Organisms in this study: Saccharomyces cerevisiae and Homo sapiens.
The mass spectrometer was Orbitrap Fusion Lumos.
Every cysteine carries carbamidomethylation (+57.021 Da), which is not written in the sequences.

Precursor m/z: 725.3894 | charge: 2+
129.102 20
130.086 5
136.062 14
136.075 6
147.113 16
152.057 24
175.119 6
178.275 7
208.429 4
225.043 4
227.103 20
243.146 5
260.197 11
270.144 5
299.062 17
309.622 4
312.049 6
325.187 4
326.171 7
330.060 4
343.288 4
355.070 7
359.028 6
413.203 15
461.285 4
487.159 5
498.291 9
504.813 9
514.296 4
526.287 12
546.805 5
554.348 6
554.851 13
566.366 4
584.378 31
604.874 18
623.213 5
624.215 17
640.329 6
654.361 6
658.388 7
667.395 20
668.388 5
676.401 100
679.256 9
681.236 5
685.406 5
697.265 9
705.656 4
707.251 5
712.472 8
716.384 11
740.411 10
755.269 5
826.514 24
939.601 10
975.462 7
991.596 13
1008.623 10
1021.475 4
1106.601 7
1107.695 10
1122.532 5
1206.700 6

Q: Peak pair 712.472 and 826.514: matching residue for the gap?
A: The distance between the peaks is 114.042, which fits the residue mass of asparagine (N), 114.043.

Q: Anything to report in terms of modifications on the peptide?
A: Yes. Modification entry: acetylation on the N-terminus and phosphorylation on S4.

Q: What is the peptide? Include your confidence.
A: (+42.01)-TTVS(+79.97)INKPNLLK (confidence 99%)

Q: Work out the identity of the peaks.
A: y_1 +K at 147.113, y_2 +L at 260.197, y_5 +PNL at 584.378, y_6 +K at 712.472, y_7 +N at 826.514, y_8 +I at 939.601, y_9 +S(+79.97) at 1106.601, y_1-H2O at 129.102, y_1-NH3 at 130.086, y_9-H3PO4 at 1008.623, y_9-H3PO4^2+ at 504.813, y_10-H3PO4 at 1107.695, y_10-H3PO4^2+ at 554.348, y_11-H3PO4^2+ at 604.874, b_2-H2O at 227.103, b_3-H2O at 326.171, b_4-H3PO4 at 413.203, b_5-H3PO4 at 526.287, b_6-H3PO4 at 640.329, b_10-H3PO4^2+ at 546.805, parent-H3PO4^2+ at 676.401, parent-H2O^2+ at 716.384, internal NK at 243.146, internal PNL at 325.187